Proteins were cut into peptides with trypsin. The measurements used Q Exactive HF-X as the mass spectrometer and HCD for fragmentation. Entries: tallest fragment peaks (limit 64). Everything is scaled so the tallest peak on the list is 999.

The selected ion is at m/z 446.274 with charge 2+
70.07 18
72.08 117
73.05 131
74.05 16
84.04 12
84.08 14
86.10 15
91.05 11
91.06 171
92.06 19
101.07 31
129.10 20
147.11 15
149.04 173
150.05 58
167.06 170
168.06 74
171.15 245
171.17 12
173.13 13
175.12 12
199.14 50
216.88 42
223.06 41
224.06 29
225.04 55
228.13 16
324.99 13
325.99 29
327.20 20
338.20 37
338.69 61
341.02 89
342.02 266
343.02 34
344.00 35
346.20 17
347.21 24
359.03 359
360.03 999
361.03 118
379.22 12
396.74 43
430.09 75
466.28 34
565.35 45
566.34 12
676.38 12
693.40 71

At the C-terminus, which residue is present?
Lysine (K)

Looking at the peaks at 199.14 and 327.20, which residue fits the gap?
The spacing comes out at 128.06. That corresponds to glutamine (Q), residue mass 128.06.

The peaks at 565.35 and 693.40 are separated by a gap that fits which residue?
The gap is 128.05, which matches glutamine (Q), residue mass 128.06.

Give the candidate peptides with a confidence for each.
VVQVYRK (confidence 98%)

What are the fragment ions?
  147.11 y1
  466.28 y3
  565.35 y4
  693.40 y5
  347.21 y5(2+)
  396.74 y6(2+)
  199.14 b2
  327.20 b3
  129.10 y1-18
  676.38 y5-17
  338.69 y5-17(2+)
  171.15 a2
  72.08 imm(V)
  84.04 imm(Q-17)
  84.08 imm(K-17)
  101.07 imm(Q)

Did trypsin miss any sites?
1, after R6.

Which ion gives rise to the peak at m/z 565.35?
m/z 565.35 corresponds to y4, i.e. the last 4 residues (VYRK), charge 1+.